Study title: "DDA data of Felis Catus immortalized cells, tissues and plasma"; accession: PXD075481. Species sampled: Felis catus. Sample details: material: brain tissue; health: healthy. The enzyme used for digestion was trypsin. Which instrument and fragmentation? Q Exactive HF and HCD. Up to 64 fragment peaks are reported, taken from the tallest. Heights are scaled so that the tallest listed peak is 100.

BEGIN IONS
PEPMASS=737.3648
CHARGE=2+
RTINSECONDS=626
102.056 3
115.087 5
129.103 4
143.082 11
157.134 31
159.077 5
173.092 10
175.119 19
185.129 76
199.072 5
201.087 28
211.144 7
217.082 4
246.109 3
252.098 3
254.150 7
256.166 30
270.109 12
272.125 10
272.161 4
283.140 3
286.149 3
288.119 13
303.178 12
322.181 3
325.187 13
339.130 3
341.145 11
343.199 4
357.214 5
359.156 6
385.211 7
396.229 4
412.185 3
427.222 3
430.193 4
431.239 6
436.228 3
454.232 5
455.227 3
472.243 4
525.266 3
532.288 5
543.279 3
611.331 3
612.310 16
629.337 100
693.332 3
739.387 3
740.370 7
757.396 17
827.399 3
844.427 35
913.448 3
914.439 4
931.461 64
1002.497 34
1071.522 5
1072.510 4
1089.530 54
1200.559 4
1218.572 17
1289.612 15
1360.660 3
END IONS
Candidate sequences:
1. LAAESASSQPTQQR (near certain)
Mods: none; Chemical formula: C59H100N20O24; Calculated mass: 1472.7219 Da; Error: -4.7 ppm; Matched intensity: 87%; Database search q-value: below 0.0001; Protein's organism: Felis catus; Residues whose order the peaks leave open: none
Matched peaks:
102.056 → imm E
115.087 → internal AA-CO
143.082 → internal AA
157.134 → a2
159.077 → internal SA
173.092 → internal AE-CO
175.119 → y1
185.129 → b2
199.072 → internal ES-H2O
201.087 → internal AE
217.082 → internal ES
246.109 → internal SAS
256.166 → b3
270.109 → internal AES-H2O
272.125 → internal AAE
286.149 → y2-NH3
288.119 → internal AES
303.178 → y2
357.214 → a4
359.156 → internal AAES
385.211 → b4
431.239 → y3
454.232 → b5-H2O
455.227 → internal QPTQ
472.243 → b5
525.266 → b6-H2O
532.288 → y4
543.279 → b6
611.331 → y5-H2O
629.337 → y5
739.387 → y6-H2O
740.370 → y6-NH3
757.396 → y6
844.427 → y7
913.448 → y8-H2O
914.439 → y8-NH3
931.461 → y8
1002.497 → y9
1071.522 → y10-H2O
1072.510 → y10-NH3
1089.530 → y10
1200.559 → y11-H2O
1218.572 → y11
1289.612 → y12
1360.660 → y13